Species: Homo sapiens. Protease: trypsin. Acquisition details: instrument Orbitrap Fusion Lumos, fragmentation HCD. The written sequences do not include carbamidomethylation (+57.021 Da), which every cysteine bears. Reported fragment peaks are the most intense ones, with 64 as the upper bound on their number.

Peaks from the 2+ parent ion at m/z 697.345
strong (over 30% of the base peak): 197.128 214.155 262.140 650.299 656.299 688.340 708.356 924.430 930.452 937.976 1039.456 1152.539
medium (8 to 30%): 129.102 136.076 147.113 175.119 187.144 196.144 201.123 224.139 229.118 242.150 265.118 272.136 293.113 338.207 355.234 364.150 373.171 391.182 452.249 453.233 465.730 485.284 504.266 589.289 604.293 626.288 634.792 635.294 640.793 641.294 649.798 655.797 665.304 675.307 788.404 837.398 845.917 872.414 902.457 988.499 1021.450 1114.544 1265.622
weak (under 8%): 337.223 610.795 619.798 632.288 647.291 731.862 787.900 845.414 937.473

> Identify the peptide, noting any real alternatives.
{"QLLDSEGFLEDK": "99%"}

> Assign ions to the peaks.
129.102 y1-H2O, 147.113 y1, 201.123 internal-LD-CO, 214.155 a2, 224.139 b2-H2O, 229.118 internal-LD, 242.150 b2, 262.140 y2, 337.223 b3-H2O, 338.207 b3-NH3, 355.234 b3, 373.171 y3-H2O, 391.182 y3, 452.249 b4-H2O, 453.233 b4-NH3, 504.266 y4, 688.340 p-H2O²⁺, 708.356 y6, 837.398 y7, 872.414 b8-H2O, 924.430 y8, 1021.450 y9-H2O, 1039.456 y9, 1114.544 b10-H2O, 1152.539 y10, 1265.622 y11

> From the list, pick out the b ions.
b2 and b3.

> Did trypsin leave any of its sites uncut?
Zero.

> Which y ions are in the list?
y1, y2, y3, y4, y6, y7, y8, y9, y10 and y11.